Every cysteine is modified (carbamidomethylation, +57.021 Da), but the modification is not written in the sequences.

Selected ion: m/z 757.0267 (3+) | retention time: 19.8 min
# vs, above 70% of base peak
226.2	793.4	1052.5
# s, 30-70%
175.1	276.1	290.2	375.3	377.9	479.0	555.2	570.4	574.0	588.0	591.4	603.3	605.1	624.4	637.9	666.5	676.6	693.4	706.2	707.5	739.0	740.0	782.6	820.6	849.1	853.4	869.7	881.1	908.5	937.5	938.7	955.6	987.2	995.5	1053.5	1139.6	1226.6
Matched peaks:
226.2: b2
276.1: y2
375.3: y3
377.9: b11+++
479.0: b9++
570.4: b5 or y11++
591.4: y5
637.9: b13++
739.0: b15++
782.6: b16++ or b7
793.4: y7
869.7: b8
908.5: y8
995.5: y9
1052.5: y10
1053.5: y10 isotope
1139.6: y11
1226.6: y12
Matches:
#1 PKSKELVSSSSSGSDSDSEVEK (confidence 99%)
Molecular formula: C91H153N25O42 | Theoretical neutral mass: 2268.0605 Da | Mass error: -1.0 ppm | Matched intensity: 52% | Cleavages seen: 12 of 21 | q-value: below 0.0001 | Source protein: Activated RNA polymerase II transcriptional coactivator p15 (Sub1, P11031) | Location: 2-23 | Precursor neutral mass: 2268.058 Da | Order not fixed by the main ion series: P1-K2, S3-S8, S16-D17, S18-E19, E21-K22

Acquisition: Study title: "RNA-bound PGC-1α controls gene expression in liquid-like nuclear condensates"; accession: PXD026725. Sample source (organism): Mus musculus. The proteins were cleaved with trypsin. Low-resolution MS/MS; allow 0.5 m/z on fragment masses.